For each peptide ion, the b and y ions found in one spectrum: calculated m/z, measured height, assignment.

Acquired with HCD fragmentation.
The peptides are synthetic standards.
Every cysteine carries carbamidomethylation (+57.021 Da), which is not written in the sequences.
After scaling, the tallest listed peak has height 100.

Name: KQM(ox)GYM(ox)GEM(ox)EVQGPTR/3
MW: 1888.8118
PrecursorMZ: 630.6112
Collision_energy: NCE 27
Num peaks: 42
175.119 5 y1
187.113 1 y3^2+
231.112 1 b4^2+
257.161 2 b2
276.167 2 y2
279.653 4 y5^2+
312.644 2 b5^2+
329.188 4 y6^2+
373.219 11 y3
386.162 5 b6^2+
393.709 1 y7^2+
404.196 7 b3
414.673 3 b7^2+
430.241 74 y4
461.218 3 b4
467.227 15 y8^2+
479.194 11 b8^2+
531.748 1 y9^2+
552.712 23 b9^2+
558.299 100 y5
560.259 2 y10^2+
617.233 36 b10^2+
624.281 18 b5
633.776 4 y11^2+
657.368 32 y6
666.767 10 b11^2+
715.308 1 y12^2+
730.796 5 b12^2+
743.819 1 y13^2+
759.307 3 b13^2+
771.316 18 b6
786.410 31 y7
817.336 2 y14^2+
828.338 11 b7
858.357 1 b15^2+
933.446 28 y8
957.380 24 b8
1062.488 1 y9
1104.416 5 b9
1119.510 6 y10
1233.458 11 b10
1332.527 5 b11

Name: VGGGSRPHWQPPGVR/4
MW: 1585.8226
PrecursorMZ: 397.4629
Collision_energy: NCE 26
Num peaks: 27
157.097 6 b2
175.119 6 y1
214.634 3 y4^2+
263.161 21 y5^2+
274.187 1 y2
326.175 1 y8^3+
331.209 6 y3
354.846 3 b10^3+
374.696 4 b8^2+
410.560 2 y10^3+
420.230 2 y7^2+
428.262 38 y4
458.578 2 y12^3+
467.736 5 b9^2+
477.585 12 y13^3+
496.592 100 y14^3+
525.314 88 y5
531.765 11 b10^2+
580.291 1 b11^2+
615.336 4 y10^2+
653.373 11 y6
657.329 1 b13^2+
658.852 1 y11^2+
687.363 4 y12^2+
748.385 5 b8
839.452 2 y7
934.464 1 b9

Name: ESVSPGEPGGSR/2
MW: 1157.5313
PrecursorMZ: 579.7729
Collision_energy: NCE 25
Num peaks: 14
217.082 9 b2
316.150 12 b3
378.685 49 y8^2+
403.182 20 b4
422.201 29 y9^2+
471.736 5 y10^2+
473.247 48 y5
515.252 1 y11^2+
602.289 2 y6
659.311 8 y7
686.299 5 b7
756.363 100 y8
843.396 40 y9
942.464 5 y10

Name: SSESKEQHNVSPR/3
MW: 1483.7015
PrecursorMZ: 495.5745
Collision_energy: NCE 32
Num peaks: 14
175.071 52 b2
175.119 50 y1
272.172 31 y2
304.114 19 b3
355.191 29 y6^2+
359.204 56 y3
457.204 18 b8^2+
458.272 68 y4
483.741 20 y8^2+
547.789 46 y9^2+
572.315 99 y5
591.305 100 y10^2+
655.826 60 y11^2+
709.374 40 y6